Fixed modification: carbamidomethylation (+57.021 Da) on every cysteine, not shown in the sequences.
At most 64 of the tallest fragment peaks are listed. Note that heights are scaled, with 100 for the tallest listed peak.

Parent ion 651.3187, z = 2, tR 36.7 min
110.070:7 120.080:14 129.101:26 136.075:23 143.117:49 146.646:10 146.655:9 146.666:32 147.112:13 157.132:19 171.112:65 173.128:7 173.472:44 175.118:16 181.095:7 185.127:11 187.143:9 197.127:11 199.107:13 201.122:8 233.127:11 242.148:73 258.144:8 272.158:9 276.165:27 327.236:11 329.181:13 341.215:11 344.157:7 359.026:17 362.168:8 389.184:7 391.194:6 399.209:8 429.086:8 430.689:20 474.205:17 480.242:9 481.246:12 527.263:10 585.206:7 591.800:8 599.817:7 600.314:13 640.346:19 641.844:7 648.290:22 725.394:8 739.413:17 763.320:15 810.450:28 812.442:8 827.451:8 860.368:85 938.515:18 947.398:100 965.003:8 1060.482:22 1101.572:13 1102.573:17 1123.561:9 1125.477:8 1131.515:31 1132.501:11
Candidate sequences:
- AVALSCSQYFR (confidence 50%)
- AVLASCSQYFR (confidence 25%)
The peaks leave doubt about the order of one residue pair.
Observed mass: 1300.623 Da
Labelled peaks for the first candidate: y1+ at 175.12, y6+ at 860.37, y6++ at 430.69, y7+ at 947.40, y7++ at 474.21, y8+ at 1060.48, y9+ at 1131.52, b2+ at 171.11, b3+ at 242.15, a2+ at 143.12, int. AL-CO at 157.13, int. LS-CO at 173.13, int. AL at 185.13, int. LS at 201.12, int. ALS at 272.16, Imm-F at 120.08, Imm-Y at 136.08
Likely co-fragmented peptide: TPYQAVLQHSR (2+, m/z 650.35): b2+ at 199.11, b3+ at 362.17, y3+ at 399.21, y4+ at 527.26, y5+ at 640.35, y6+ at 739.41, y7+ at 810.45, y8+ at 938.52, y9+ at 1101.57

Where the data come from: The sample was obtained from Labeo rohita. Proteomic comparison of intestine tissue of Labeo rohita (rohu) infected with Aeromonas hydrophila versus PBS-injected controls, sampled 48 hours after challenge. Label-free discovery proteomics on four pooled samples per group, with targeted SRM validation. Peptides were produced with trypsin as the protease. Fragmentation by HCD; spectra measured on Orbitrap Fusion.